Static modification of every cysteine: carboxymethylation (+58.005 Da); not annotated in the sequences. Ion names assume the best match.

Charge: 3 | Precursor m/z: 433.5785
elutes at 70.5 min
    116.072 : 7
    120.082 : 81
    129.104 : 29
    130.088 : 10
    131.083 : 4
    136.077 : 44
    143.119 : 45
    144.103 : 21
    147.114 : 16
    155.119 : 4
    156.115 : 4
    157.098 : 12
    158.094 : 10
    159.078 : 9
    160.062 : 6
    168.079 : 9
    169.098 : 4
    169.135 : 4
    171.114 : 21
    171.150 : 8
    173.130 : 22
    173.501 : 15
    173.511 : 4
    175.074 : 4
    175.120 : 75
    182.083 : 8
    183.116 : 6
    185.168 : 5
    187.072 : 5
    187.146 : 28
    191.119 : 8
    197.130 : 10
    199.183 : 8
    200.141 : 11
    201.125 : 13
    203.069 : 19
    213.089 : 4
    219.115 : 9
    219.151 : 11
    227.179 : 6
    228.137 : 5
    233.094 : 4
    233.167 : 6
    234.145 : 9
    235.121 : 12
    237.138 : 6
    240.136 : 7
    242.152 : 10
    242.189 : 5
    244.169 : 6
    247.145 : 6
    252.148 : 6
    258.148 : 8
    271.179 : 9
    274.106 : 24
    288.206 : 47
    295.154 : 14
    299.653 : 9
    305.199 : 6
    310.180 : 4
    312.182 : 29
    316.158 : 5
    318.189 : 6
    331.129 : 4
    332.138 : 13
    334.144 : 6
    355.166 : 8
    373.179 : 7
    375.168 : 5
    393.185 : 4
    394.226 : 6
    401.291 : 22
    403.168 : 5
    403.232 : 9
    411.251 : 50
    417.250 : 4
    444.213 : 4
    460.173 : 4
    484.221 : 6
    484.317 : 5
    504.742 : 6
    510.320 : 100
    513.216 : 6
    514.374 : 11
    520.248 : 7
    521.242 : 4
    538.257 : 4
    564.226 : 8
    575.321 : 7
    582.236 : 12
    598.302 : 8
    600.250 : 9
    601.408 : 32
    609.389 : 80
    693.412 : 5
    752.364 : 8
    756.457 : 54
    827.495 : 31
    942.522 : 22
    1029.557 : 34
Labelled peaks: 175.12: y1, 312.18: y2, 411.25: y3, 510.32: y4, 609.39: y5, 305.20: y5++, 756.46: y6, 827.50: y7, 942.52: y8, 1029.56: y9, 157.10: b2, 158.09: y1-NH3, 295.15: y2-NH3, 394.23: y3-NH3, 129.10: a2, 242.19: a3, 143.12: internal GL-CO, 159.08: internal DA-CO, 171.11: internal GL, 173.13: internal LS-CO, 175.07: internal SD-CO, 183.12: internal LS-H2O, 187.07: internal DA, 191.12: internal AF-CO, 201.13: internal LS, 203.07: internal SD, 219.12: internal AF, 219.15: internal FV-CO, 237.14: internal VH, 240.14: internal GLS-H2O, 247.15: internal FV, 258.15: internal GLS, 274.11: internal SDA, 334.14: internal DAF, 417.25: internal AFVV, 120.08: imm. F
Peptide candidates:
1. VGLSDAFVVVHR - 99%
Mods: none
Explained intensity: 59%
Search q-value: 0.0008
Stretches of unproven order: V1-G2

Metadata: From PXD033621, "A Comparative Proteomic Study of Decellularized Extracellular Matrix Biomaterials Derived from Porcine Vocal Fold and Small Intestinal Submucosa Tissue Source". Sample from Sus scrofa. The sample: material: small intestinal submucosa; treatment: decellularized (commercial). Digestion: trypsin. Instrument | Orbitrap Fusion.